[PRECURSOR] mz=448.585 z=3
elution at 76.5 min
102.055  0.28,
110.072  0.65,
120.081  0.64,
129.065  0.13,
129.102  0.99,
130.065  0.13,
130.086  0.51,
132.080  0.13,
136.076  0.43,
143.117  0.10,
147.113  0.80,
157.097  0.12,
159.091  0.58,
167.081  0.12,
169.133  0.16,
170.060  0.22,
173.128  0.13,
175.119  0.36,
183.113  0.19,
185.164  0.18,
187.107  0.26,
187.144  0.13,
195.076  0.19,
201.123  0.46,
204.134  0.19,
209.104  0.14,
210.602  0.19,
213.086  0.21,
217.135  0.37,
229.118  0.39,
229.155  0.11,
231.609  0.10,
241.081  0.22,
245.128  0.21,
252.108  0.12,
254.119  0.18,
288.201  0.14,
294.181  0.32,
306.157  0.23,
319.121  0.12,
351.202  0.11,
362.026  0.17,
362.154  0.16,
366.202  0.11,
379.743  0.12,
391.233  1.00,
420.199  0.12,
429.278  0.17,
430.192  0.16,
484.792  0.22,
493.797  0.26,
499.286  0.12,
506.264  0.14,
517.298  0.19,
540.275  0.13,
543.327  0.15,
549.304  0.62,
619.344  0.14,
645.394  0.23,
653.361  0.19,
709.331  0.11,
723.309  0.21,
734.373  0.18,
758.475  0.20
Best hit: EEVEVLKEQIK
Assignment confidence: almost certain, 99%
Backbone bonds with an ion: 7 of 10
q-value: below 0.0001
Precursor neutral mass: 1342.733 Da
Order taken from the database: E8-I10
What each peak is: y1-H2O at 129.102, y1 at 147.113, y1-NH3 at 130.086, a1 at 102.055, y8++ at 493.797, y5 at 645.394, y8-H2O++ at 484.792, b2-H2O at 241.081, y6 at 758.475, y4 at 517.298, y7++ at 429.278, y9++ at 543.327, y6++ at 379.743, y4-H2O at 499.286

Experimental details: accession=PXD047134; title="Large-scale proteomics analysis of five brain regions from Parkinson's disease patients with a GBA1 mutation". The material is from Homo sapiens. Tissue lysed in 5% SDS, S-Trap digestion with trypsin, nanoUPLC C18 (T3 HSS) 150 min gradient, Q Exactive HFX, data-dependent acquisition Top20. Sample conditions: material: brain tissue; clinical group: idiopathic Parkinson's disease. The digestion used trypsin. Fragmentation: HCD.